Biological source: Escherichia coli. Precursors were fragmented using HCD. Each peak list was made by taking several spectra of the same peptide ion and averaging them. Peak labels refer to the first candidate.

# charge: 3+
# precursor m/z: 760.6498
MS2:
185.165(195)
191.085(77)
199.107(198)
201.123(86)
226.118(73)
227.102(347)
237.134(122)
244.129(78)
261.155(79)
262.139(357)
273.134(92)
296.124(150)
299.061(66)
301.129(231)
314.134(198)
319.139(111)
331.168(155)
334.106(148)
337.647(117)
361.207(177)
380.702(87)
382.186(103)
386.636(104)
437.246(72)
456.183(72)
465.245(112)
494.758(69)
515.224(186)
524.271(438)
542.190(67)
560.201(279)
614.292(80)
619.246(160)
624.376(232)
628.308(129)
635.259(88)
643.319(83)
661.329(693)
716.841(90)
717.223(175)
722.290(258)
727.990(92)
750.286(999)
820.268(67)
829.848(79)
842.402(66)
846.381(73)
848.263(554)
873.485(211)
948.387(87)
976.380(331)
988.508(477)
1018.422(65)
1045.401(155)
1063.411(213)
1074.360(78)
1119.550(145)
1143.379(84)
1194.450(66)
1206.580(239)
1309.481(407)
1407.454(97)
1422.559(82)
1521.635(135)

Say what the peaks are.
262.14 y2, 361.21 y3, 524.27 y4, 661.33 y5, 331.17 y5^2+, 380.70 y6^2+, 873.49 y7, 437.25 y7^2+, 988.51 y8, 494.76 y8^2+, 1119.55 y9, 1206.58 y10, 716.84 y12^2+, 717.22 b5, 848.26 b6, 1074.36 b8, 1407.45 b11, 244.13 y2-H2O, 643.32 y5-H2O, 456.18 b4-H3PO4, 619.25 b5-H3PO4, 750.29 b6-H3PO4, 976.38 b8-H3PO4, 1063.41 b9-H3PO4, 1143.38 b9-H2O, 1194.45 b10-H3PO4, 1309.48 b11-H3PO4, 1422.56 b12-H3PO4, 1521.64 b13-H3PO4, 829.85 b14-H3PO4^2+, 1018.42 b17-H3PO4^2+, 820.27 a6, 727.99 precursor-H3PO4^3+, 199.11 int. PE-CO, 227.10 int. PE, 237.13 int. VH, 273.13 int. HY-CO, 296.12 int. PES-H2O, 301.13 int. HY, 314.13 int. PES, 334.11 int. SMD, 465.25 int. DIVH, 515.22 int. HYVD, 560.20 int. PESMD

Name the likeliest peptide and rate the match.
DDS(ph)RYMPESMDIVHYVDK
Posterior probability: 0.99
Alternatives: none found

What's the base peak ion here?
That's b6-H3PO4 at m/z 750.286, in other words the first 6 residues (DDSRYM), charge 1+ after loss of phosphoric acid.

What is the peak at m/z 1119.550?
m/z 1119.550 = y9; the last 9 residues (MDIVHYVDK), charge 1+.

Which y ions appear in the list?
y2, y3, y4, y5, y6, y7, y8, y9, y10 and y12.